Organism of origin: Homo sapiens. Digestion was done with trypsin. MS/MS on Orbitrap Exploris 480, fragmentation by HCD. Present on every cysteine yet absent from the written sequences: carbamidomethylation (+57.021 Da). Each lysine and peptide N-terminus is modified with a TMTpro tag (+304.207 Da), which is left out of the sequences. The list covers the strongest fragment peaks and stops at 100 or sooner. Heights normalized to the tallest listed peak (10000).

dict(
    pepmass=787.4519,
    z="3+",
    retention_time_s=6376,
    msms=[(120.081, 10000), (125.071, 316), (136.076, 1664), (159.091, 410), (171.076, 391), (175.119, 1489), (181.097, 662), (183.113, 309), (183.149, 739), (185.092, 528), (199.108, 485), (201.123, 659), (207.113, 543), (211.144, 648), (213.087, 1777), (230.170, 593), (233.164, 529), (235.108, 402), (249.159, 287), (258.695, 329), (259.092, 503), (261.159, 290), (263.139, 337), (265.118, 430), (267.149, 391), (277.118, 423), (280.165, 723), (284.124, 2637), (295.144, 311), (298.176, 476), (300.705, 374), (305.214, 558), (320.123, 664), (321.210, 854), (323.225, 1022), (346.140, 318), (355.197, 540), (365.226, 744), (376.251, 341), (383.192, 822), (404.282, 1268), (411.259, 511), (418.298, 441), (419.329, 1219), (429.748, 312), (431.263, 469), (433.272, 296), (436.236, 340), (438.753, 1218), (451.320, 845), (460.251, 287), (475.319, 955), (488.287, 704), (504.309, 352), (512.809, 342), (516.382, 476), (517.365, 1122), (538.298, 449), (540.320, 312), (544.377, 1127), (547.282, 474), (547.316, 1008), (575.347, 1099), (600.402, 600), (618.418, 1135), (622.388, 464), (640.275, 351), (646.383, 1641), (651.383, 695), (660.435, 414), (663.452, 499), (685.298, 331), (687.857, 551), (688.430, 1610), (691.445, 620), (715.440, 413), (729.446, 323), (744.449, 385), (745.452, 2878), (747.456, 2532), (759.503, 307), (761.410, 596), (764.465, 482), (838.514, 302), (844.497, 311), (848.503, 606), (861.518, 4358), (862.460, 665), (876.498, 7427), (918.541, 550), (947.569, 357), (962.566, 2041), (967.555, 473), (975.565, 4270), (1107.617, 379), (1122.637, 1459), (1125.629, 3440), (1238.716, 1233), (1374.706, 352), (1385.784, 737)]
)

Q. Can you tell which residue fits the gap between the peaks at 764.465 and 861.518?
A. For a gap of 97.053, the match is proline (P), with residue mass 97.053.

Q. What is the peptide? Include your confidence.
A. VLTEEVFIYTPLLSYLR
Est. probability: 99%

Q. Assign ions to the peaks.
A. 175.119 is y(1) +R | 538.298 is y(4) +SYL | 651.383 is y(5) +L | 764.465 is y(6) +L | 861.518 is y(7) +P | 431.263 is y(7)²⁺ | 962.566 is y(8) +T | 1125.629 is y(9) +Y | 1238.716 is y(10) +I | 1385.784 is y(11) +F | 404.282 is b(1) +V | 517.365 is b(2) +L | 618.418 is b(3) +T | 747.456 is b(4) +E | 876.498 is b(5) +E | 975.565 is b(6) +V | 1122.637 is b(7) +F | 844.497 is y(7)-NH3 | 1107.617 is y(9)-H2O | 600.402 is b(3)-H2O | 729.446 is b(4)-H2O | 848.503 is a(5) | 947.569 is a(6) | 181.097 is internal TP-H2O | 183.113 is internal LS-H2O | 183.149 is internal PL-CO | 199.108 is internal TP | 201.123 is internal LS | 211.144 is internal PL | 233.164 is internal FI-CO | 259.092 is internal EE | 261.159 is internal FI | 265.118 is internal YT | 411.259 is internal PLLS | 120.081 is imm. F | 136.076 is imm. Y | 305.214 is tag ion

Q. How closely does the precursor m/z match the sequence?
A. The deviation from the calculated m/z of 787.4527 is -1.1 ppm.

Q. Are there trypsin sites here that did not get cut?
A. None.

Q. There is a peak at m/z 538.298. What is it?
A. The ion at m/z 538.298 is y(4), corresponding to the last 4 residues (SYLR), charge 1+.